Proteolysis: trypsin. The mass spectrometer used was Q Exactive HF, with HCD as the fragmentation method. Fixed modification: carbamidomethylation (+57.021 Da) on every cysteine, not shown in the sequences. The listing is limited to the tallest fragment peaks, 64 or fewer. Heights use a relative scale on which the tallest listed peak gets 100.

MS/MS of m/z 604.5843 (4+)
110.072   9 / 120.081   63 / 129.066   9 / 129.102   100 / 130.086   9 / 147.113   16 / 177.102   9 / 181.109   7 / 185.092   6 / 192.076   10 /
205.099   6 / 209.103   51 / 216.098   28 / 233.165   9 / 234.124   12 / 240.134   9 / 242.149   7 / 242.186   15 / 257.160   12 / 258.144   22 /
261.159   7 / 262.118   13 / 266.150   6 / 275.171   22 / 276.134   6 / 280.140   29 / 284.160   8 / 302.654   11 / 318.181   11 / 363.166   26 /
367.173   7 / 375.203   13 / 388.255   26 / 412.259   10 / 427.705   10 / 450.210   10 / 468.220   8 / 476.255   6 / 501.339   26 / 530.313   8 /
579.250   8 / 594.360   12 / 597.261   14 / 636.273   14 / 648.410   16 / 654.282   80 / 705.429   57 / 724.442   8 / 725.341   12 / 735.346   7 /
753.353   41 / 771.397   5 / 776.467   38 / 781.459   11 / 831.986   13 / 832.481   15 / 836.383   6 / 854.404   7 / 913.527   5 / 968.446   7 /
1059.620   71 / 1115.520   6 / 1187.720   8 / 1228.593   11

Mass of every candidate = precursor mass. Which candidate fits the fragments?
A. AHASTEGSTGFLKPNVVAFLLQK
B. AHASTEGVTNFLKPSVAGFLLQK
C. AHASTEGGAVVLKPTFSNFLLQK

B, peptide AHASTEGVTNFLKPSVAGFLLQK.

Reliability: 99%
Fragment ions:
  110.072 imm. H
  120.081 imm. F
  129.066 internal AG
  129.102 y1-H2O
  130.086 y1-NH3
  147.113 y1
  177.102 internal GF-CO
  181.109 a2
  185.092 internal PS
  205.099 internal GF
  209.103 b2
  216.098 internal TN
  233.165 internal FL-CO
  234.124 internal NF-CO
  242.149 internal LQ
  242.186 internal LK
  257.160 y2-H2O
  258.144 y2-NH3
  261.159 internal FL
  262.118 internal NF
  266.150 internal PSV-H2O
  275.171 y2
  276.134 internal AGF
  280.140 b3
  284.160 internal PSV
  318.181 internal GFL
  363.166 internal TNF
  367.173 b4
  375.203 internal NFL
  388.255 y3
  412.259 internal KPSV
  427.705 b9 2+
  450.210 b5-H2O
  468.220 b5
  501.339 y4
  530.313 y10 2+
  579.250 b6-H2O
  594.360 y11 2+
  597.261 b6
  636.273 b7-H2O
  648.410 y5
  654.282 b7
  705.429 y6
  724.442 y13 2+
  735.346 b8-H2O
  753.353 b8
  776.467 y7
  781.459 y14 2+
  831.986 y15 2+
  832.481 y15 2+ isotope
  836.383 b9-H2O
  854.404 b9
  968.446 b10
  1059.620 y10
  1115.520 b11
  1187.720 y11
  1228.593 b12